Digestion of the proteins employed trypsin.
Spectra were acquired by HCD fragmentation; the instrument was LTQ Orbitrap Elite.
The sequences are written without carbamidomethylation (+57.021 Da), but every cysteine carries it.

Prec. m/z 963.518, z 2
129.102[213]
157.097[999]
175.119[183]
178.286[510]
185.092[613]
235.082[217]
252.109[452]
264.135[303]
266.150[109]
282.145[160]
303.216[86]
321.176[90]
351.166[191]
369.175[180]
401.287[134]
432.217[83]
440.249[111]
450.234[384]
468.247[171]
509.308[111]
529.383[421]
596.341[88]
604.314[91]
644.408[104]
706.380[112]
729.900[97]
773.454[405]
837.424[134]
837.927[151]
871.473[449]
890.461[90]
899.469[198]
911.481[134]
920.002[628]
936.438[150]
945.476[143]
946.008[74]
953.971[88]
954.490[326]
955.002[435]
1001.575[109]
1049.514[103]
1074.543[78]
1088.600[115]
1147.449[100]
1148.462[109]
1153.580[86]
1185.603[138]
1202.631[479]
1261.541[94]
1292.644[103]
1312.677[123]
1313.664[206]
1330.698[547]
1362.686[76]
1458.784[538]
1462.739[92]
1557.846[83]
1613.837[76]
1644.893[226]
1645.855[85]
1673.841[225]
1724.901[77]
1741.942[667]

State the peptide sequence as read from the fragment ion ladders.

A precursor at m/z 963.518 with charge 2+ means a neutral mass of 1925.021 Da.

With water plus a proton (19.018) as the starting point, the y ladder from the C-terminus reads:
y2 303.216: +284.198 = perhaps K + R (order unknown)
y4 529.383: +226.167 = a mass that would fit L/I + L/I
y5 644.408: +115.025 = D
y6 773.454: +129.046 = E
y8 1001.575: +228.121 = perhaps D + L/I, or E + V (order unknown)
y9 1088.600: +87.025 = S
y10 1202.631: +114.031 = N
y11 1330.698: +128.067 = Q
y12 1458.784: +128.086 = K
y13 1557.846: +99.062 = V
y14 1644.893: +87.047 = S
y15 1741.942: +97.049 = P
Gap from the last y ion to MH+: 184.09 = perhaps P + S (order unknown)

The b series is read from the N-terminus and starts from a proton (1.007):
b2 185.092: +184.085 = perhaps P + S (order unknown)
b3 282.145: +97.053 = P
b4 369.175: +87.030 = S
b5 468.247: +99.072 = V
b6 596.341: +128.094 = K
b? 1153.580: +557.239 = an unread stretch

Result: {184.085}PSVKQNS{228.121}ED{226.167}{284.198}, incomplete where a mass is shown.

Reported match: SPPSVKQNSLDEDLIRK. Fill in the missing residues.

SP accounts for the 184.085 gap (calc. 184.085).
LD accounts for the 228.121 gap (calc. 228.111).
LI accounts for the 226.167 gap (calc. 226.168).
RK accounts for the 284.198 gap (calc. 284.196).
Peptide mass: 1925.022 Da (calculated).

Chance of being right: 0.99
Fragment annotation: 129.102 = y1-18, 157.097 = a2, 185.092 = b2, 264.135 = b3-18, 282.145 = b3, 303.216 = y2, 351.166 = b4-18, 369.175 = b4, 440.249 = a5, 450.234 = b5-18, 468.247 = b5, 509.308 = internal PPSVK, 529.383 = y4, 596.341 = b6, 644.408 = y5, 706.380 = b7-18, 729.900 = y12^2, 773.454 = y6, 871.473 = y15^2, 890.461 = b16^2, 911.481 = y16-17^2, 920.002 = y16^2, 955.002 = parent-17^2, 1001.575 = y8, 1088.600 = y9, 1153.580 = b11, 1185.603 = y10-17, 1202.631 = y10, 1312.677 = y11-18, 1313.664 = y11-17, 1330.698 = y11, 1458.784 = y12, 1557.846 = y13, 1644.893 = y14, 1724.901 = y15-17, 1741.942 = y15